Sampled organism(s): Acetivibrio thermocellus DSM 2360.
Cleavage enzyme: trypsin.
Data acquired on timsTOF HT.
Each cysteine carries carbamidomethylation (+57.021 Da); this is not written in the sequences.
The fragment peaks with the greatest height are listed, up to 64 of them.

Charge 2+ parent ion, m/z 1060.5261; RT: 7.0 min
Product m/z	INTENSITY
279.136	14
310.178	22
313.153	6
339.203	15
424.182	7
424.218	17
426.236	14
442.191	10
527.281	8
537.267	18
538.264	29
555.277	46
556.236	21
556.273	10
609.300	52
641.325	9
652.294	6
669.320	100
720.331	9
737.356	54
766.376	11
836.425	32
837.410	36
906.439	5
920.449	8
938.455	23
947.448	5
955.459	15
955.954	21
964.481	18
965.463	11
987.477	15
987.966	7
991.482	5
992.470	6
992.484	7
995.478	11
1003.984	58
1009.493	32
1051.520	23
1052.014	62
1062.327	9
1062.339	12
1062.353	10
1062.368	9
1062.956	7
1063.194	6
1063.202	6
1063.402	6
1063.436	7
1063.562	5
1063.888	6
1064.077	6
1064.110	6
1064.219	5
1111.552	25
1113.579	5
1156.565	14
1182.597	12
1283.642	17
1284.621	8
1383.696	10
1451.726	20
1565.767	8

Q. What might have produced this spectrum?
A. IPQSENPATAFQVQANNYK
Confidence in the match: almost certain

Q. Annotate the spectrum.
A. 310.178 is y2 +YK | 424.218 is y3 +N | 538.264 is y4 +N | 609.300 is y5 +A | 737.356 is y6 +Q | 836.425 is y7 +V | 964.481 is y8 +Q | 1111.552 is y9 +F | 556.273 is y9(2+) | 1182.597 is y10 +A | 1283.642 is y11 +T | 1451.726 is y13 +PA | 1565.767 is y14 +N | 955.459 is y17(2+) +QSE | 1003.984 is y18(2+) +P | 339.203 is b3 +IPQ | 426.236 is b4 +S | 555.277 is b5 +E | 669.320 is b6 +N | 766.376 is b7 +P | 837.410 is b8 +A | 938.455 is b9 +T | 1009.493 is b10 +A | 1156.565 is b11 +F | 1284.621 is b12 +Q | 1383.696 is b13 +V | 720.331 is y6-17 | 947.448 is y8-17 | 995.478 is y18-17(2+) | 537.267 is b5-18 | 652.294 is b6-17 | 920.449 is b9-18 | 991.482 is b10-18 | 992.470 is b10-17 | 527.281 is a5 | 641.325 is a6 | 1051.520 is precursor-18(2+) | 1052.014 is precursor-17(2+) | 313.153 is internal PQS | 442.191 is internal PQSE | 556.236 is internal PQSEN | 955.954 is y17(2+) isotope

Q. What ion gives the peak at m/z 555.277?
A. m/z 555.277 is assigned as b5, that is, the first 5 residues (IPQSE), charge 1+.

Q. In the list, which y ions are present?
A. y2, y3, y4, y5, y6, y7, y8, y9, y10, y11, y13, y14, y17 and y18.

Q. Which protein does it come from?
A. Endo-1,4-beta-xylanase Z (xynZ, P10478), residues 759 to 777.